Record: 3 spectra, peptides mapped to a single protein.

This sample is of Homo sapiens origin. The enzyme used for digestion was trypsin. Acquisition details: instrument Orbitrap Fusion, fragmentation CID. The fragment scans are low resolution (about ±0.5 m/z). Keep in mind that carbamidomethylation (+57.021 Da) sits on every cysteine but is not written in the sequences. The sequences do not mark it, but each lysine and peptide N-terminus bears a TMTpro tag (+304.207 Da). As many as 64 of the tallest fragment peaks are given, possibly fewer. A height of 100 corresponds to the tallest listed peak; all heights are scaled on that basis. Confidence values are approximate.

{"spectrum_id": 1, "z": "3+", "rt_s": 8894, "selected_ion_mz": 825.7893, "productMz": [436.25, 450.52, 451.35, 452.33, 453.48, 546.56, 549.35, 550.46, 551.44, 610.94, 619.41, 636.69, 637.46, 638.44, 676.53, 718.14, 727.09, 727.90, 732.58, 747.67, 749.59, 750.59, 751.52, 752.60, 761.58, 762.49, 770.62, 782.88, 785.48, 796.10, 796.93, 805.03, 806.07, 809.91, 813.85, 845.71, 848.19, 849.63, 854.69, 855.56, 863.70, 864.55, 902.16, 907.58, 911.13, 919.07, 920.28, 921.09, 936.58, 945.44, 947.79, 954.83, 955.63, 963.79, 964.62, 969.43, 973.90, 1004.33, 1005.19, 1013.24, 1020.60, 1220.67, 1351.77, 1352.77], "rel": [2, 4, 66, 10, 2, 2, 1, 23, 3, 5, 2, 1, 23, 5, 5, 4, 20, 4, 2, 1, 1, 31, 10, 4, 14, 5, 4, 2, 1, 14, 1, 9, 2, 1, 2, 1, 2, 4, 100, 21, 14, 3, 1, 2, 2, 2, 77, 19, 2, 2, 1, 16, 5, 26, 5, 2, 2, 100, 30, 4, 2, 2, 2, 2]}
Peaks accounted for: {"y1 +K": 451.35, "y2 +V": 550.46, "y3 +S": 637.46, "y4 +I": 750.59, "y5 +V": 849.63, "b1 +M": 436.25, "b8": 1220.67, "b8 2+": 610.94, "b9 +M": 1351.77, "b9 2+": 676.53, "b10 2+ +T": 727.09, "b11 2+ +S": 770.62, "b13 2+ +SV": 863.70, "b14 2+ +I": 920.28, "b16 2+ +SV": 1013.24, "y4-H2O": 732.58, "b10-H2O 2+": 718.14, "b11-H2O 2+": 761.58, "b12-H2O 2+": 805.03, "b13-H2O 2+": 854.69, "b15-H2O 2+": 954.83, "b16-H2O 2+": 1004.33, "b15 2+ or y15-NH3 2+": 963.79, "y1 iso1": 452.33, "y2 iso1": 551.44, "y3 iso1": 638.44, "y4 iso1": 751.52, "b9 iso1": 1352.77}
Candidate: MPTSWLAEMTSSVISVK - high

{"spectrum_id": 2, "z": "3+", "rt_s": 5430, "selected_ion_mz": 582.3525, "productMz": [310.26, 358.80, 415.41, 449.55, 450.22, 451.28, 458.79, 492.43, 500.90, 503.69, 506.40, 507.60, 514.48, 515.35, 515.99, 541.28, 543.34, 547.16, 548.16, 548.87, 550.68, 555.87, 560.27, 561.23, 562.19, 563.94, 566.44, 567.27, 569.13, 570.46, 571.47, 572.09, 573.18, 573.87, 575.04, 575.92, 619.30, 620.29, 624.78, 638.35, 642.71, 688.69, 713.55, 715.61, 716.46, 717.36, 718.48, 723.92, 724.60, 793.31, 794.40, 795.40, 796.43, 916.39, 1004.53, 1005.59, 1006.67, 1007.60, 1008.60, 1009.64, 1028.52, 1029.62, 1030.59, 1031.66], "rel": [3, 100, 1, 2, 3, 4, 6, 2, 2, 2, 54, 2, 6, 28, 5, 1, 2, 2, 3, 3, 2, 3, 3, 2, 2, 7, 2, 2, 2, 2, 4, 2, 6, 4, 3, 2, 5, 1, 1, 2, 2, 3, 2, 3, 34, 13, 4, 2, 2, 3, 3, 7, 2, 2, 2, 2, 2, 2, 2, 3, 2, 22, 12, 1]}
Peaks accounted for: {"y1 +K": 451.28, "y4 +PPA": 716.46, "y4 2+": 358.80, "y7 2+ +PTL": 514.48, "b6 2+": 458.79, "b7 +L": 1029.62, "b7 2+": 515.35, "b8 2+ +P": 563.94, "y7-H2O": 1009.64, "b7-H2O 2+": 506.40, "y4 iso1": 717.36, "b7 iso1": 1030.59}
Candidate: TPQSPTLPPAK - high

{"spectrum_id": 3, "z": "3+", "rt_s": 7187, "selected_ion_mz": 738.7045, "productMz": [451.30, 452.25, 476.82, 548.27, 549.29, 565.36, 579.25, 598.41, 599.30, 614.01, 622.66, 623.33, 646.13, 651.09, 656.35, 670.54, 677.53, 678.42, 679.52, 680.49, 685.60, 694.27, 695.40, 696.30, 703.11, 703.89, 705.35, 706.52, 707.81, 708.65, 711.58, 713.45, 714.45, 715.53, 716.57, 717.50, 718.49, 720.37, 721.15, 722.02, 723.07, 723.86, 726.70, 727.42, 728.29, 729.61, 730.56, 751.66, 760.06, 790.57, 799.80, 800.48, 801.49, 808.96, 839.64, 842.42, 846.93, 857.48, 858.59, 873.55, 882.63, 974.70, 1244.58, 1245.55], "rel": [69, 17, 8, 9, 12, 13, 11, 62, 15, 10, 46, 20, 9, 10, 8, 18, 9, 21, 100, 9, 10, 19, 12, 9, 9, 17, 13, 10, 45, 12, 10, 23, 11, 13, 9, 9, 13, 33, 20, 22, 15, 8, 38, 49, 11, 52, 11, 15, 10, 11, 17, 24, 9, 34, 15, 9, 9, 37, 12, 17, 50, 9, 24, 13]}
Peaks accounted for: {"y1 +K": 451.30, "y2 +F": 598.41, "y3 +D": 713.45, "y4 +S": 800.48, "y5 +G": 857.48, "b3 +CYV": 727.42, "b4 +D": 842.42, "b8": 1244.58, "b8 2+": 622.66, "b9 2+ +I": 679.52, "b10 2+ +G": 707.81, "b11 2+ +S": 751.66, "b12 2+ +D": 808.96, "b13 2+ +F": 882.63, "y6-H2O 2+": 476.82, "b7-H2O 2+": 549.29, "b9-H2O 2+": 670.54, "b13-H2O 2+": 873.55, "y1 iso1": 452.25, "y2 iso1": 599.30, "y3 iso1": 714.45, "b3 iso1": 728.29, "y4 iso1": 801.49, "y5 iso1": 858.59, "b8 iso1": 1245.55}
Candidate: CYVDGSEEIGSDFK - high

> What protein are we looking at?
Coxsackievirus and adenovirus receptor (CXADR, P78310).

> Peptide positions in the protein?
CYVDGSEEIGSDFK (146-159), MPTSWLAEMTSSVISVK (184-200), TPQSPTLPPAK (329-339).

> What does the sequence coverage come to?
covered=42; length=365 residues; coverage=12%